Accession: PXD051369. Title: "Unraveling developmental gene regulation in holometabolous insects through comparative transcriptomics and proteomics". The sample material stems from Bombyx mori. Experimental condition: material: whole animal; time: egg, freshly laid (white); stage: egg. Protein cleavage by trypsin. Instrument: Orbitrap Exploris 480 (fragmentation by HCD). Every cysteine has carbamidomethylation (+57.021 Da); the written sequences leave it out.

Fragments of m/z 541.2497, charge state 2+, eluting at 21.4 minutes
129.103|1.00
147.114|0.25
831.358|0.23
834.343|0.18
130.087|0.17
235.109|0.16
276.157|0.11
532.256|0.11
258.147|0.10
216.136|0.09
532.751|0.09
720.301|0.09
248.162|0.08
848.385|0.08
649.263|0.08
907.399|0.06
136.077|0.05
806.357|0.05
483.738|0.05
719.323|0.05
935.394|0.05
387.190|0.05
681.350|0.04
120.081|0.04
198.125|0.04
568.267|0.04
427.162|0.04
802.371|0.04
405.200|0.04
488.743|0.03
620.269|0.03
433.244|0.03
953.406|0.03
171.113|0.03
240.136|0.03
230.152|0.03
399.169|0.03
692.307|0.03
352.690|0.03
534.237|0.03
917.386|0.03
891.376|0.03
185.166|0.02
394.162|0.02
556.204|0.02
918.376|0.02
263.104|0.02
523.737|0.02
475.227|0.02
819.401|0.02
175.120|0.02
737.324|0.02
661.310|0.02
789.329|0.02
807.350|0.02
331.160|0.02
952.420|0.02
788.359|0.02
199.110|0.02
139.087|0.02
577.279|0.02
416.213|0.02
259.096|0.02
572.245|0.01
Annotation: y1 147.114, y2 248.162, y4 433.244, y6(2+) 352.690, y7 819.401, y8(2+) 483.738, b2 263.104, b4 534.237, b5 649.263, b6 720.301, b7 834.343, b8 935.394, y1-H2O 129.103, y1-NH3 130.087, y2-H2O 230.152, y4-NH3 416.213, y7-NH3 802.371, y8-NH3(2+) 475.227, b8-H2O 917.386, a2 235.109, a6 692.307, a8 907.399, imm. F 120.081
Top candidate: DFDRDANTK
How sure: 99%
Close rivals: none
Modified residues: none
Formula: C44H68N14O18
Calculated monoisotopic mass: 1080.4836 Da
Intensity explained: 59%
Bond coverage: 8 of 8
From protein: Vanin C-terminal domain-containing protein (A0A8R2M9T4)